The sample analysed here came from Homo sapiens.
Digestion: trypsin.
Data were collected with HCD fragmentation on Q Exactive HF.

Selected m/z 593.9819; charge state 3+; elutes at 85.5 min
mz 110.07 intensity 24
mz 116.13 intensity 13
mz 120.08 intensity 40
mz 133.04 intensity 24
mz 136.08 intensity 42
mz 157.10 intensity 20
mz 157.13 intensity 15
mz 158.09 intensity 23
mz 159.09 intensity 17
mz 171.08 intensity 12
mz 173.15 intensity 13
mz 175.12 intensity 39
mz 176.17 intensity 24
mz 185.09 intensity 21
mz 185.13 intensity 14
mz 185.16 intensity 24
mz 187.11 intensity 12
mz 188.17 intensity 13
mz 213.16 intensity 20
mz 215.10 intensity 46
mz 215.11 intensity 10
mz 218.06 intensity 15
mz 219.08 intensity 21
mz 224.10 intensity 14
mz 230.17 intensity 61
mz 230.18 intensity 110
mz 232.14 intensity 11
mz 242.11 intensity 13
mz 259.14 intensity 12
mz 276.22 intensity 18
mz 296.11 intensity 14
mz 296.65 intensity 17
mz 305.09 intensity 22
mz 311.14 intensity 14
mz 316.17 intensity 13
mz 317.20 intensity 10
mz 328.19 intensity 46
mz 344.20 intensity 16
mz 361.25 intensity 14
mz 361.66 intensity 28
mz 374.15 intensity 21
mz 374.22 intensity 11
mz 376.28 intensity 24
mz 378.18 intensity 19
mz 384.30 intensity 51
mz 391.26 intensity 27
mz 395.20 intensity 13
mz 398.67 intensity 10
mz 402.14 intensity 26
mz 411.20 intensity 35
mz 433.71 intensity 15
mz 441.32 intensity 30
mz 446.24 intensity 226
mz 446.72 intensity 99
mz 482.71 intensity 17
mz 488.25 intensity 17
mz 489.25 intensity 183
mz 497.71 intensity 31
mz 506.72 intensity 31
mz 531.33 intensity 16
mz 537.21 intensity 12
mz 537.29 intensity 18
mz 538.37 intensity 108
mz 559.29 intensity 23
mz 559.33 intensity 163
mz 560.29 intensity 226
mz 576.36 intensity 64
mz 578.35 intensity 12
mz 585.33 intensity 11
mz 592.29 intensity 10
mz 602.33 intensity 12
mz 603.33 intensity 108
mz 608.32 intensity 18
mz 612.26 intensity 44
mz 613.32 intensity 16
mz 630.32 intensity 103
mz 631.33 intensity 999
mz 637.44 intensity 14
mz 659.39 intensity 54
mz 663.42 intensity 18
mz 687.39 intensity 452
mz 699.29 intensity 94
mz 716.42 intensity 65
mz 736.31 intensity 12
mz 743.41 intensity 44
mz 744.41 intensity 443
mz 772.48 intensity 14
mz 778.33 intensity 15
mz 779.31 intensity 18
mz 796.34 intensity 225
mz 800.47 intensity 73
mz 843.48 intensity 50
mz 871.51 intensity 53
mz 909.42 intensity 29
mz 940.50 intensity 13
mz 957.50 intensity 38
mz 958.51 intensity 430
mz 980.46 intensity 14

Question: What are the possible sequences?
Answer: (tmt)-TDIQIALPSGC(cam)YGR
Confidence in the match: 99%

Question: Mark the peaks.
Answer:
- y1, 175.12
- y2, 232.14
- y3, 395.20
- y5, 612.26
- y6, 699.29
- y7, 796.34
- y7++, 398.67
- y8, 909.42
- y9, 980.46
- b2, 446.24
- b3, 559.33
- b4, 687.39
- b5, 800.47
- b6, 871.51
- y1-NH3, 158.09
- y2-NH3, 215.11
- y3-NH3, 378.18
- y7-H2O, 778.33
- y7-NH3, 779.31
- a3, 531.33
- a4, 659.39
- a5, 772.48
- int(PSG-H2O), 224.10
- int(PSG), 242.11
- int(SGC(cam)), 305.09
- int(PSGC(cam)), 402.14
- imm. C(cam), 133.04
- imm. Y, 136.08
- cleaved tag, 230.17

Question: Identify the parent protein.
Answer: Deoxyuridine 5'-triphosphate nucleotidohydrolase, mitochondrial (DUT, P33316), residues 156 to 169.

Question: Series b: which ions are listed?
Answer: b2, b3, b4, b5 and b6.